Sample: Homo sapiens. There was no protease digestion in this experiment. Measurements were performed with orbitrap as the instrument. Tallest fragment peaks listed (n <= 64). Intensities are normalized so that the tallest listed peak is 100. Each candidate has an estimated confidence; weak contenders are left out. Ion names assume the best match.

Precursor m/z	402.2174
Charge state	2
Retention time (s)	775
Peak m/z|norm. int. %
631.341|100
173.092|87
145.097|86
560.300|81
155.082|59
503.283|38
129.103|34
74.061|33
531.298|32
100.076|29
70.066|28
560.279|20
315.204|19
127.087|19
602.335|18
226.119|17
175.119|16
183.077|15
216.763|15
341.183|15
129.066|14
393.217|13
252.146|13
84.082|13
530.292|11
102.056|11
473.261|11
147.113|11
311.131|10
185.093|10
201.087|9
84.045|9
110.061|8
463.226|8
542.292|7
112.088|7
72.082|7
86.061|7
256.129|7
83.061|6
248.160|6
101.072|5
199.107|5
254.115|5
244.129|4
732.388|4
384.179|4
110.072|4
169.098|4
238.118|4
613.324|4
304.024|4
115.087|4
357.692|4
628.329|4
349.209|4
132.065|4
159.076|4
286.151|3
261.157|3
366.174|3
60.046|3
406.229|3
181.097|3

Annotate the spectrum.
[(147.113, "y1"), (248.160, "y2"), (349.209, "y3"), (406.229, "y4"), (503.283, "y5"), (252.146, "y5 2+"), (560.300, "y6"), (631.341, "y7"), (732.388, "y8"), (173.092, "b2"), (244.129, "b3"), (129.103, "y1-H2O"), (542.292, "y6-H2O"), (613.324, "y7-H2O"), (357.692, "y8-H2O 2+"), (155.082, "b2-H2O"), (226.119, "b3-H2O"), (145.097, "a2"), (101.072, "int AG-CO"), (129.066, "int AG"), (159.076, "int GT"), (238.118, "int PGT-H2O"), (256.129, "int PGT"), (70.066, "Imm-P"), (74.061, "Imm-T"), (84.082, "Imm-K-NH3")]

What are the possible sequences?
ATAGPGTTK
Confidence: 99%

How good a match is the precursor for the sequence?
The error is +2.2 ppm relative to the theoretical m/z of 402.2165.

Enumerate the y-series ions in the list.
y1, y2, y3, y4, y5, y6, y7 and y8.

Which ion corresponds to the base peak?
m/z 631.341 = y7; the last 7 residues (AGPGTTK), charge 1+.